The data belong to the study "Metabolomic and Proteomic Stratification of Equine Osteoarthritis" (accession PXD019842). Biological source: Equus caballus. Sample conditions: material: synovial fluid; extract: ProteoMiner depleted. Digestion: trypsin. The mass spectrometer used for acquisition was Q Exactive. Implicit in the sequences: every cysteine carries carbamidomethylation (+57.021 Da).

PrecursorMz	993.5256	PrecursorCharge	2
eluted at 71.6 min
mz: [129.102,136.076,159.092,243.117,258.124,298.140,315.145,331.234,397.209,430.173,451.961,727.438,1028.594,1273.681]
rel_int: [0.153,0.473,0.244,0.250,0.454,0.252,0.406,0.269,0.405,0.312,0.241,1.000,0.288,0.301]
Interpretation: AWGADVINMTTVPEAVLAK (prob. 90%)
Mods: none; Intensity explained: 81%; Bond coverage: 6 of 18; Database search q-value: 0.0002
Identified fragments: 331.234 (y3); 727.438 (y7); 1028.594 (y10); 1273.681 (y12); 258.124 (b2); 315.145 (b3); 129.102 (y1-H2O); 298.140 (int(PEA)); 397.209 (int(VPEA)); 430.173 (int(WGAD)); 159.092 (W immonium)